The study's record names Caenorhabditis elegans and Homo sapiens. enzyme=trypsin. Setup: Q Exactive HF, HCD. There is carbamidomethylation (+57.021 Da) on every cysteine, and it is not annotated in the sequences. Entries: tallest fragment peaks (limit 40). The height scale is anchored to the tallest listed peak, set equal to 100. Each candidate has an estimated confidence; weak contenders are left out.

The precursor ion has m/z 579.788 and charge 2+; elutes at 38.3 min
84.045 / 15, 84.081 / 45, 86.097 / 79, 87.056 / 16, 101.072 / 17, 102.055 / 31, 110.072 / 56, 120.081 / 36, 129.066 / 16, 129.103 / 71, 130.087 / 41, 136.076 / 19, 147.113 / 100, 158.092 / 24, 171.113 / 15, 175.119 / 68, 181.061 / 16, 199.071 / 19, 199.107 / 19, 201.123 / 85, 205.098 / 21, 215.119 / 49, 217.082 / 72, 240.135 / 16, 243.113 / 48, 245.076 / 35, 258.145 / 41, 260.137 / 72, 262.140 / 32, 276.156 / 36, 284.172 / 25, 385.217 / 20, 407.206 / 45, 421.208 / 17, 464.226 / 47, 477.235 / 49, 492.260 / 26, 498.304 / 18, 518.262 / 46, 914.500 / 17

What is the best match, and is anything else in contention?
DEDSTILTHK (prob. 99%)

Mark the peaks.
{"84.045": "imm(E-18)", "84.081": "imm(K-17)", "86.097": "imm(L/I)", "102.055": "imm(E)", "110.072": "imm(H)", "129.103": "y1-18", "130.087": "y1-17", "147.113": "y1", "217.082": "a2", "245.076": "b2", "284.172": "y2", "385.217": "y3", "498.304": "y4", "914.500": "y8"}

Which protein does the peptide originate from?
Chitobiosyldiphosphodolichol beta-mannosyltransferase (algn-1, Q22797, Caenorhabditis elegans), residues 246 to 255.

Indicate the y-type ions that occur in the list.
y1, y2, y3, y4 and y8.

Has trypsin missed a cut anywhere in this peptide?
Zero missed sites.

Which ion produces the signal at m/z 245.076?
mz=245.076; ion=b2; description=the first 2 residues (DE), charge 1+